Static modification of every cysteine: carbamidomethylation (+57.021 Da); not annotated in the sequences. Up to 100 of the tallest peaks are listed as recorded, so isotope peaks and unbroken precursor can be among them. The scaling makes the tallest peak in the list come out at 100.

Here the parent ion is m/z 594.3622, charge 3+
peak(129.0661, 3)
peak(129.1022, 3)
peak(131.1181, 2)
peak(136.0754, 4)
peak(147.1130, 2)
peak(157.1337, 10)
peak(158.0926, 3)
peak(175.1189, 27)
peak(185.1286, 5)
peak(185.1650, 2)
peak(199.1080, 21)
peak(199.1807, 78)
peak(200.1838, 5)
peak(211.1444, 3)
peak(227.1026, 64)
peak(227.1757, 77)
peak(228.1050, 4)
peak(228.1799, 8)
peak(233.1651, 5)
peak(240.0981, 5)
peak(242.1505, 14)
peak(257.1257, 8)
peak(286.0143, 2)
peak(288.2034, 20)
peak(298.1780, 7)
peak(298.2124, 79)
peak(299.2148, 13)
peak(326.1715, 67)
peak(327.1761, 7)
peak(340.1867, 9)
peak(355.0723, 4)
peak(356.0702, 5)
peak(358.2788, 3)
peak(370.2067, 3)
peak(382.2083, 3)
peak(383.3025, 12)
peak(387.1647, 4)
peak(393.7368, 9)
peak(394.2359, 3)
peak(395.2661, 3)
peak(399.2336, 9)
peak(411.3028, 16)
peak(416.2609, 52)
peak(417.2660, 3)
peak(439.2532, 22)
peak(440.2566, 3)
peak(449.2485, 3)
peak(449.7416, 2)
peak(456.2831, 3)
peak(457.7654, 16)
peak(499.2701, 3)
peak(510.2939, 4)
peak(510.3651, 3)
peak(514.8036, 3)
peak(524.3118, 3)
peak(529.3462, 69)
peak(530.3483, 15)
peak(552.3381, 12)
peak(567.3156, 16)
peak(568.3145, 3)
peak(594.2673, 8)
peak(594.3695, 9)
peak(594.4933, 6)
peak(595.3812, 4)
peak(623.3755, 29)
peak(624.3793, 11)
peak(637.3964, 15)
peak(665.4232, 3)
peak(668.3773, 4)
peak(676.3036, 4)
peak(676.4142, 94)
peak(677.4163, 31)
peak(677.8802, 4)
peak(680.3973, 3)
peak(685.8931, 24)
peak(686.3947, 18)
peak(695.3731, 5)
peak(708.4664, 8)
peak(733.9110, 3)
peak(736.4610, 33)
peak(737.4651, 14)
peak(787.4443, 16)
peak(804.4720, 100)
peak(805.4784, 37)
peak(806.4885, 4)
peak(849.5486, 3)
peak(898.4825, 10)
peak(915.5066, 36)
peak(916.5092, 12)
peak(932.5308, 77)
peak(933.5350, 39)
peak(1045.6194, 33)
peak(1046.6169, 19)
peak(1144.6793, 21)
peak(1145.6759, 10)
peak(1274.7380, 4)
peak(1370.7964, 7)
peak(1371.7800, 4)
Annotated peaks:
- 157.1337: int(LA-CO)
- 158.0926: y1-NH3
- 175.1189: y1
- 185.1286: int(LA)
- 199.1080: int(PE-CO)
- 199.1807: a2
- 200.1838: a2 iso1
- 211.1444: int(LP)
- 227.1026: int(PE)
- 227.1757: b2
- 228.1050: int(PE) iso1
- 228.1799: b2 iso1
- 242.1505: int(LQ)
- 257.1257: int(QQ)
- 288.2034: y2
- 298.2124: b3
- 299.2148: b3 iso1
- 326.1715: int(PEV)
- 327.1761: int(PEV) iso1
- 340.1867: int(LPE)
- 370.2067: int(LQQ)
- 395.2661: int(LALP)
- 399.2336: y3-NH3
- 416.2609: y3
- 417.2660: y3 iso1
- 439.2532: int(LPEV)
- 440.2566: int(LPEV) iso1
- 514.8036: y8-NH3(2+)
- 529.3462: y4
- 530.3483: y4 iso1
- 567.3156: int(PEVLQ)
- 568.3145: int(PEVLQ) iso1
- 594.3695: precursor(3+)
- 637.3964: b6
- 676.4142: y5
- 677.4163: y5 iso1
- 685.8931: y11(2+)
- 686.3947: y11(2+) iso1
- 695.3731: int(PEVLQQ)
- 708.4664: a7
- 736.4610: b7
- 737.4651: b7 iso1
- 787.4443: y6-NH3
- 804.4720: y6
- 805.4784: y6 iso1
- 806.4885: y6 iso2
- 849.5486: b8
- 915.5066: y7-NH3
- 916.5092: y7-NH3 iso1
- 932.5308: y7
- 933.5350: y7 iso1
- 1045.6194: y8
- 1046.6169: y8 iso1
- 1144.6793: y9
- 1145.6759: y9 iso1
Possible peptides: {"LLALPEVLQQFIQLR": "99%"}
Elemental formula: C84H141N21O21
Error: +2.1 ppm
Backbone bonds with an ion: 12 of 14
Source protein: ATP synthase subunit delta (atpH, Q7NA91)
Protein's organism: Photorhabdus laumondii
Residues whose order the peaks leave open: P5-E6

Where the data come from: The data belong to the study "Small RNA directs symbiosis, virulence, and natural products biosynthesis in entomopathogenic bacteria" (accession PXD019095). Taxon: Photorhabdus laumondii. The digestion used trypsin. MS used: Q Exactive.